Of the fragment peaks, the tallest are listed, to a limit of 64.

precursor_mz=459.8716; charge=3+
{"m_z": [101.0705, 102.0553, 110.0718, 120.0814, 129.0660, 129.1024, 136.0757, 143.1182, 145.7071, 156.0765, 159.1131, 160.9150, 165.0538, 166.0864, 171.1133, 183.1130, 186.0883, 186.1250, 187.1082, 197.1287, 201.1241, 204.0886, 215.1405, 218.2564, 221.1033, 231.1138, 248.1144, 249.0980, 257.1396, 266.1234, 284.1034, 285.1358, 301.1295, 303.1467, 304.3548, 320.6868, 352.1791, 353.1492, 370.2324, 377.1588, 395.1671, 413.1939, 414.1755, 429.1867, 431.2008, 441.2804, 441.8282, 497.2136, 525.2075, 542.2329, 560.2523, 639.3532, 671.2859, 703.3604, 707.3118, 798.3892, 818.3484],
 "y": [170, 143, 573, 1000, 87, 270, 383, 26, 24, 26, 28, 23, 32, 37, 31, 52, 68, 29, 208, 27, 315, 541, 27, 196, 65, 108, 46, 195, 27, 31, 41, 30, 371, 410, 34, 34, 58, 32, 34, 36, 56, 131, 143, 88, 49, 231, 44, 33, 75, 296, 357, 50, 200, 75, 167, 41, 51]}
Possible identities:
- YHQGGQFEQHF: confident, 99%
PTMs: none | Formula: C63H80N18O18 | Share of listed intensity explained: 60% | Backbone bonds with an ion: 7 of 10 | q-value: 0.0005 | From protein: Protein FAM98A (FAM98A, Q8NCA5) | Location: 488-498 | Taxon: Homo sapiens | Stretches of unproven order: Y1-H2, G4-Q6
Peak annotations:
mz,ion
166.09,y1 +F
303.15,y2 +H
431.20,y3 +Q
560.25,y4 +E
707.31,y5 +F
301.13,b2 +YH
429.19,b3 +Q
671.29,b6 +GGQ
818.35,b7 +F
285.14,y2-H2O
413.19,y3-H2O
414.18,y3-NH3
542.23,y4-H2O
186.09,int QG
266.12,int HQ
377.16,int EQH-H2O
395.17,int EQH
101.07,imm. Q
102.06,imm. E
110.07,imm. H
120.08,imm. F
136.08,imm. Y

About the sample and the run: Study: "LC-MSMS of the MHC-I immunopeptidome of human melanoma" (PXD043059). Species sampled: Homo sapiens. Experimental condition: extract: MHC class I immunoprecipitated peptides. The peptides were measured without protease digestion. Instrument of acquisition: orbitrap.